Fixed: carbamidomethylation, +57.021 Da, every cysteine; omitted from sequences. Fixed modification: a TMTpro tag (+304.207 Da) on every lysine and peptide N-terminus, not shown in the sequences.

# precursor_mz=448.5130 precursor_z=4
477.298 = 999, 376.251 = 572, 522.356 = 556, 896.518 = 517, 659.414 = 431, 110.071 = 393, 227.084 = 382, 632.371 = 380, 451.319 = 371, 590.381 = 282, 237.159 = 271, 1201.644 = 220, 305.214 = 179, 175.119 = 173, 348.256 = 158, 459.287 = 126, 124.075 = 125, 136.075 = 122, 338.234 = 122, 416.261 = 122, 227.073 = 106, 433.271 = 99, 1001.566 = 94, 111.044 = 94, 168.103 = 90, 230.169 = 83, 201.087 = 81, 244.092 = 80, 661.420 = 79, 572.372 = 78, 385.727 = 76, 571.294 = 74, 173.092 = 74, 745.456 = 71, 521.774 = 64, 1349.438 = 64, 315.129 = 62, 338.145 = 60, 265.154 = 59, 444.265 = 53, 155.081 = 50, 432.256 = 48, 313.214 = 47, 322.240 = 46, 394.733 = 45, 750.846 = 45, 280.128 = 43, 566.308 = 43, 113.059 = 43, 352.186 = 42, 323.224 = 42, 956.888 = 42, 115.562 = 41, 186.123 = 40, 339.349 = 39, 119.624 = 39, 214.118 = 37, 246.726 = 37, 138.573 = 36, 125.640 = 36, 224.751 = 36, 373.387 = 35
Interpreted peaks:
- y1, 451.32
- y2, 522.36
- y3, 659.41
- y4++, 394.73
- y5++, 444.27
- y6, 1001.57
- y8, 1201.64
- b1, 376.25
- b2, 477.30
- b3, 590.38
- b4, 661.42
- y4-H2O++, 385.73
- b2-H2O, 459.29
- b3-H2O, 572.37
- a1, 348.26
- int. AE-CO, 173.09
- int. NV-CO, 186.12
- int. AE, 201.09
- int. NV, 214.12
- int. EN, 244.09
- int. AEN, 315.13
- int. EHA, 338.15
- H immonium, 110.07
- intact tag, 305.21
Proposed peptides:
#1 ATLAENVEHAK - 99%
PTMs: only the fixed ones
Matched intensity: 57%
Bond coverage: 10 of 10
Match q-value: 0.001
Precursor neutral mass: 1790.023 Da
Stretches of unproven order: none

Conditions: Peptides were produced with trypsin as the protease. Data acquired on Orbitrap Exploris 480. Fragment peaks have been charge-reduced to 1+ wherever their charge could be determined.